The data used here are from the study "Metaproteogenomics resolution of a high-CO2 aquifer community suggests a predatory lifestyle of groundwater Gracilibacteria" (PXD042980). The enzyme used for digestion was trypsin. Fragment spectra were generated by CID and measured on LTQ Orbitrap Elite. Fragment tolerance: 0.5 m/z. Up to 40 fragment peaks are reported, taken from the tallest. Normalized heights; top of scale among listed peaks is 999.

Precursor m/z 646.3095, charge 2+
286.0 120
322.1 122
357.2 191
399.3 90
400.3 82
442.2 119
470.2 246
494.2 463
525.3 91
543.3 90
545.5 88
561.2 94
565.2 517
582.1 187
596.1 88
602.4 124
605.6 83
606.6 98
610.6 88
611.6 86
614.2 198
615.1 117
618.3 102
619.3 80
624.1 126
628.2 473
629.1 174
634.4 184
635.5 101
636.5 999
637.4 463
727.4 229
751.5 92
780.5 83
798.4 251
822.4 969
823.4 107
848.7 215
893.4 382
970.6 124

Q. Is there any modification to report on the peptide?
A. The answer is yes: oxidation on M11.

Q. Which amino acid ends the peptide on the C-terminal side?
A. That is arginine (R).

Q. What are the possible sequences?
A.
1. IGDLAWAAGDM(ox)R, 0.99

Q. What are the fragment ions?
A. 322.1 [y2], 494.2 [y4], 565.2 [y5], 636.5 [y6], 822.4 [y7], 893.4 [y8], 286.0 [b3], 399.3 [b4], 470.2 [b5], 727.4 [b7], 798.4 [b8], 970.6 [b10], 618.3 [y6-18], 442.2 [a5], 823.4 [y7 13C]